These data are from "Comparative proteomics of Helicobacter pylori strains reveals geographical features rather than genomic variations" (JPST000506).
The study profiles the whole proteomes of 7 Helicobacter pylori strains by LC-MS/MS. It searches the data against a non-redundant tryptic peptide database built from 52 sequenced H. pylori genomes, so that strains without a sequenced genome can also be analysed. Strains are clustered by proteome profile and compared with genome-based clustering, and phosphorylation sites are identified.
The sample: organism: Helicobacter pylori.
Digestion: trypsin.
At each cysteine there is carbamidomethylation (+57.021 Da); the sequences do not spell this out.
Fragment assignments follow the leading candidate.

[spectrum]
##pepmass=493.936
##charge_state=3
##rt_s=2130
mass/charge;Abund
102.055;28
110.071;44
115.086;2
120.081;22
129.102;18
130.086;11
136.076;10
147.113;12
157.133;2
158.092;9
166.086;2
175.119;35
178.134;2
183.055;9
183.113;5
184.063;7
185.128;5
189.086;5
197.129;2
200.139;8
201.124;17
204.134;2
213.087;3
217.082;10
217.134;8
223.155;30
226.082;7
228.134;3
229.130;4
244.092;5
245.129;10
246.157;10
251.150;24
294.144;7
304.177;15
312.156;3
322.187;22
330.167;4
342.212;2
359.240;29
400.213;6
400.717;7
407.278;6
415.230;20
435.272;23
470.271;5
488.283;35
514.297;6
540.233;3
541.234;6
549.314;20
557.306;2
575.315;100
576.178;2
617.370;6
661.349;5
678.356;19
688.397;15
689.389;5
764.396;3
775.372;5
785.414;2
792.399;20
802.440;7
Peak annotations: y1 +R = 175.119; y2 +A = 246.157; y3 +L = 359.240; y4 +E = 488.283; y5 +S = 575.315; y6 +I = 688.397; y7 +N = 802.440; b2 +HI = 251.150; b3 +A = 322.187; b4 +L = 435.272; b5 +N = 549.314; b6 +E = 678.356; b7 +N = 792.399; y1-NH3 = 158.092; y2-NH3 = 229.130; y3-NH3 = 342.212; y4-H2O = 470.271; y5-H2O = 557.306; y7-NH3 = 785.414; b3-H2O = 304.177; b7-NH3 = 775.372; a2 = 223.155; a4 = 407.278; int. IA-CO = 157.133; int. IS-H2O = 183.113; int. IA = 185.128; int. SE-CO = 189.086; int. LN-CO = 200.139; int. IS = 201.124; int. SE = 217.082; int. NE-H2O = 226.082; int. LN = 228.134; int. NE = 244.092; int. ISE-H2O = 312.156; int. ISE = 330.167; imm(E) = 102.055; imm(H) = 110.071
Possible identities: {"HIALNENISELAR": "99%"}
Formula: C63H106N20O21
Calculated monoisotopic mass: 1478.7841 Da
Neutral mass: 1478.786 Da